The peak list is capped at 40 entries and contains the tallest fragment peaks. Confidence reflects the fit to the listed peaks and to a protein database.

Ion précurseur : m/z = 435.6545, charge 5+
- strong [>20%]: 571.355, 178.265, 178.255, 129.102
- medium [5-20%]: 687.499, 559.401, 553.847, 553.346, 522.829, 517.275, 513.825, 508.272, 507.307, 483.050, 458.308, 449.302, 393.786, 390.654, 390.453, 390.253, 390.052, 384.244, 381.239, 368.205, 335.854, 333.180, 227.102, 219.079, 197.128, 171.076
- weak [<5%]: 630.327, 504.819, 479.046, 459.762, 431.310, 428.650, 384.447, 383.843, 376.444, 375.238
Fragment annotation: y1-18 at 129.102; y9^2+ at 571.355; y8-18^2+ at 513.825; y7^2+ at 458.308; y8^2+ at 522.829; y7-18^2+ at 449.302; b9^2+ at 517.275; a2 at 219.079; y9^3+ at 381.239; y4 at 559.401; y6^2+ at 393.786; y5 at 687.499; b9-18^2+ at 508.272; y3 at 431.310
Potential peptides:
#1 DMKVRKSSTPEEVKKRKK (90%)
Modified residues: none | Chemical formula: C92H168N30O28S | Theoretical neutral mass: 2173.2365 Da | Share of listed intensity explained: 44% | Bond coverage: 7 of 17 | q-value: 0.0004 | Taxon: Homo sapiens | Residues the ladder does not order: D1-T9, R16-K18

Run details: Sampled organism(s): Homo sapiens. Recorded for this sample: material: brain tumor tissue; clinical group: medulloblastoma; extract: HLA class II immunoprecipitation (Tü39 and L243). Protease digestion: not performed. MS2 spectra: HCD, acquired on Orbitrap Fusion Lumos.